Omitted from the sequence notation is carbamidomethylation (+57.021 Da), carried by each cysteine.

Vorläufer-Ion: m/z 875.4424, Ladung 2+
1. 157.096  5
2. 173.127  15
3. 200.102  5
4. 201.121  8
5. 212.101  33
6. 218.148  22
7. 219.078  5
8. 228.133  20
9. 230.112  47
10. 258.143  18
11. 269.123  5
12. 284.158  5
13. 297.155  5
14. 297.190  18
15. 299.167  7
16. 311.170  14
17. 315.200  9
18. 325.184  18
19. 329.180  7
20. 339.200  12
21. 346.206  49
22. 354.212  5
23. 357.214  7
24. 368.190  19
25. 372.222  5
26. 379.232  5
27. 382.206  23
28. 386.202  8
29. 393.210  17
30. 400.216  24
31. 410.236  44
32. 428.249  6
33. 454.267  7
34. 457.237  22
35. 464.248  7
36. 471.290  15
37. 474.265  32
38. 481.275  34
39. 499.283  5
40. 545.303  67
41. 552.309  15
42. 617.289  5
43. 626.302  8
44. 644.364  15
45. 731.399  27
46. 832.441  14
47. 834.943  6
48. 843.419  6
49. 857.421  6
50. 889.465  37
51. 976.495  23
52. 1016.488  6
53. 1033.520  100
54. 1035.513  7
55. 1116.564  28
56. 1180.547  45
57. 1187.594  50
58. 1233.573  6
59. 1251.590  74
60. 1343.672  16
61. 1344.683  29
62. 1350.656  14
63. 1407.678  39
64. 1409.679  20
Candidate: AASIGVAM[+15.9949]GSGTSVAQGAAK
Probability correct: 0.99
Other candidates: n/a
Mods: oxidation on M8
Chemical formula: C71H124N22O27S
Calculated monoisotopic mass: 1748.8727 Da
Precursor error: -1.4 ppm
Explained intensity: 77%
Bonds covered: 15 of 19
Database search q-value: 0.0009
Residues whose order the peaks leave open: A1-S3, G17-A18, A19-K20
Explained peaks:
1. 157.096  5 [int GV]
2. 173.127  15 [none]
3. 200.102  5 [int AQ]
4. 201.121  8 [y2-NH3]
5. 212.101  33 [b3-H2O]
6. 218.148  22 [y2]
7. 219.078  5 [int AM[+15.9949]]
8. 228.133  20 [int GVA]
9. 230.112  47 [b3]
10. 258.143  18 [int SIG]
11. 269.123  5 [none]
12. 284.158  5 [none]
13. 297.155  5 [none]
14. 297.190  18 [none]
15. 299.167  7 [int VAQ]
16. 311.170  14 [none]
17. 315.200  9 [none]
18. 325.184  18 [b4-H2O]
19. 329.180  7 [y4-NH3]
20. 339.200  12 [none]
21. 346.206  49 [y4]
22. 354.212  5 [none]
23. 357.214  7 [int SIGV]
24. 368.190  19 [none]
25. 372.222  5 [a5]
26. 379.232  5 [none]
27. 382.206  23 [b5-H2O]
28. 386.202  8 [int SVAQ]
29. 393.210  17 [none]
30. 400.216  24 [b5]
31. 410.236  44 [none]
32. 428.249  6 [none]
33. 454.267  7 [none]
34. 457.237  22 [y5-NH3]
35. 464.248  7 [none]
36. 471.290  15 [a6]
37. 474.265  32 [y5]
38. 481.275  34 [b6-H2O]
39. 499.283  5 [b6]
40. 545.303  67 [y6]
41. 552.309  15 [b7-H2O]
42. 617.289  5 [y14-H2O²⁺]
43. 626.302  8 [y14²⁺]
44. 644.364  15 [y7]
45. 731.399  27 [y8]
46. 832.441  14 [y9]
47. 834.943  6 [none]
48. 843.419  6 [none]
49. 857.421  6 [none]
50. 889.465  37 [y10]
51. 976.495  23 [y11]
52. 1016.488  6 [y12-NH3]
53. 1033.520  100 [y12]
54. 1035.513  7 [none]
55. 1116.564  28 [none]
56. 1180.547  45 [y13]
57. 1187.594  50 [y14-CH4SO]
58. 1233.573  6 [y14-H2O]
59. 1251.590  74 [y14]
60. 1343.672  16 [y16-CH4SO]
61. 1344.683  29 [none]
62. 1350.656  14 [y15]
63. 1407.678  39 [y16]
64. 1409.679  20 [none]

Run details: Proteins were subjected to digestion with trypsin. Data were collected on Q Exactive.